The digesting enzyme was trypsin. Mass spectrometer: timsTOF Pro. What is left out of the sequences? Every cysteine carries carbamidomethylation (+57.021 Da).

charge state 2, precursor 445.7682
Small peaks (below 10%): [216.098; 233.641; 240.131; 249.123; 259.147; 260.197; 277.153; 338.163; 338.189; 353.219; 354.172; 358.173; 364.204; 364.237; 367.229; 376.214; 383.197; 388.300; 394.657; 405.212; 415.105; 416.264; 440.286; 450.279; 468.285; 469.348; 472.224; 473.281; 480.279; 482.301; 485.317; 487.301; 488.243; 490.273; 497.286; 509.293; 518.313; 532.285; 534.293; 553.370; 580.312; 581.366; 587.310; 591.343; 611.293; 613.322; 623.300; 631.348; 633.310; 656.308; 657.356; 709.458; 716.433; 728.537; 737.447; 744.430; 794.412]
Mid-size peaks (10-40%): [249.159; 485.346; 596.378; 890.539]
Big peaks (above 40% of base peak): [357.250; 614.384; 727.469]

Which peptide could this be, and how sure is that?
YLEKPLK (99%)

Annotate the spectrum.
614.384 = y(5), 357.250 = y(3), 727.469 = y(6), 596.378 = y(5)-H2O, 249.159 = a(2), 485.346 = y(4), 890.539 = prec, 468.285 = int LEKP, 744.430 = b(6), 260.197 = y(2), 259.147 = b(2)-H2O, 709.458 = y(6)-H2O, 277.153 = b(2), 534.293 = b(4), 716.433 = a(6), 364.237 = y(6)++, 631.348 = b(5), 364.204 = b(6)-NH3++, 613.322 = b(5)-H2O

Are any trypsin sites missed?
None.